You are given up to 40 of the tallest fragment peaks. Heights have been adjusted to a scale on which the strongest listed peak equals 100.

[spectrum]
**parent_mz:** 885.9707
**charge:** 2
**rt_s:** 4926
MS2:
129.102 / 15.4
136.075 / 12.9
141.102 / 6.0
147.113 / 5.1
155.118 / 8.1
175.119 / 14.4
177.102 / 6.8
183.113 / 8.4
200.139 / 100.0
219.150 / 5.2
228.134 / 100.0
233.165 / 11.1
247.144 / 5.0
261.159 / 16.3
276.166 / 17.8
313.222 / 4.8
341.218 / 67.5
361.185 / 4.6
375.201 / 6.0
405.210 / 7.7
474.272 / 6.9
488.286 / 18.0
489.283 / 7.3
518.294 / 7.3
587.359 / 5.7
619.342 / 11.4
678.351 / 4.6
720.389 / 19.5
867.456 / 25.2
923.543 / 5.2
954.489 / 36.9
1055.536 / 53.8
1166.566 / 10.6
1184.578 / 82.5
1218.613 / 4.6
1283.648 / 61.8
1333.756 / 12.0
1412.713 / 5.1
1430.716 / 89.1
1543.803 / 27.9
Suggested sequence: NIIFVETSFTTLETR
Estimated confidence: secure
Alternative assignments: nothing close
Chemical formula: C80H127N19O26; Monoisotopic mass: 1769.9200 Da; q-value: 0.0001; Protein match: Carboxypeptidase N subunit 2 (CPN2, P22792); Neutral mass: 1769.927 Da; Order taken from the database: N1-I2
Matched peaks: 175.119 (y1); 200.139 (a2); 219.150 (FV-CO internal); 228.134 (b2); 233.165 (IF-CO internal); 247.144 (FV internal); 261.159 (IF internal); 276.166 (y2); 313.222 (a3); 341.218 (b3); 405.210 (y3); 488.286 (b4); 518.294 (y4); 587.359 (b5); 619.342 (y5); 720.389 (y6); 867.456 (y7); 954.489 (y8); 1055.536 (y9); 1166.566 (y10-H2O); 1184.578 (y10); 1283.648 (y11); 1412.713 (y12-H2O); 1430.716 (y12); 1543.803 (y13)

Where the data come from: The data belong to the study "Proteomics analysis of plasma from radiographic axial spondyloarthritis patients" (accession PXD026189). Sample from Homo sapiens. Conditions of this sample: material: depleted plasma; treatment: adalimumab; clinical group: axial spondyloarthritis, non-responder. Protein digestion was performed with trypsin. What were the spectra measured on? Q Exactive HF.